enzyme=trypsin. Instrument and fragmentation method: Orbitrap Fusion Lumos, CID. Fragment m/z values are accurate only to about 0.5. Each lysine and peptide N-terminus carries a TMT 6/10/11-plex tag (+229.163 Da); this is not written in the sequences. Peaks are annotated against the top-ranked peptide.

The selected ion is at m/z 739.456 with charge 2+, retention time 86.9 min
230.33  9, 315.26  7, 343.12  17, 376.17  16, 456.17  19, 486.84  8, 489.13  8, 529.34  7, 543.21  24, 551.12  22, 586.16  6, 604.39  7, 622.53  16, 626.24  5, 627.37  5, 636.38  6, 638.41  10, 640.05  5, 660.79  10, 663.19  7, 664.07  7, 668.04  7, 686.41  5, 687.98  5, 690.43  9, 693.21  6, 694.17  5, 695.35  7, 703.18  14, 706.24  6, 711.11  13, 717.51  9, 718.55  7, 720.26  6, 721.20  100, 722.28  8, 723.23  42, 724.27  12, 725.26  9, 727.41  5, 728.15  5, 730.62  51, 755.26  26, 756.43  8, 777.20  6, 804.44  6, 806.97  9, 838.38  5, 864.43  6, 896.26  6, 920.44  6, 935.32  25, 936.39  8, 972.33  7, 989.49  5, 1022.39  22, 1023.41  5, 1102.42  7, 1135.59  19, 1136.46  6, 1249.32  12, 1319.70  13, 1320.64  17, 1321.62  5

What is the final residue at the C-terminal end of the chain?
Lysine, K.

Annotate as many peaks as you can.
376.17 (y1); 489.13 (y2); 636.38 (y3); 723.23 (y4); 838.38 (y5); 935.32 (y6); 1022.39 (y7); 1135.59 (y8); 343.12 (b1); 456.17 (b2); 543.21 (b3); 755.26 (b5); 989.49 (b7); 1102.42 (b8); 706.24 (y4-NH3); 972.33 (b7-NH3); 730.62 (prec-H2O 2+); 724.27 (y4 iso1); 756.43 (b5 iso1); 936.39 (y6 iso1); 1023.41 (y7 iso1); 1136.46 (y8 iso1)

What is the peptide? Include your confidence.
ILSPDSFIK
Match probability: 99%
Lower-ranked matches: nothing close

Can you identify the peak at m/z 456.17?
The peak at m/z 456.17 comes from b2, that is, the first 2 residues (IL), charge 1+.

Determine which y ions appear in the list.
y1, y2, y3, y4, y5, y6, y7 and y8.

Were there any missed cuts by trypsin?
Zero.

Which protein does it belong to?
Abnormal spindle-like microcephaly-associated protein (ASPM, Q8IZT6), residues 365 to 373.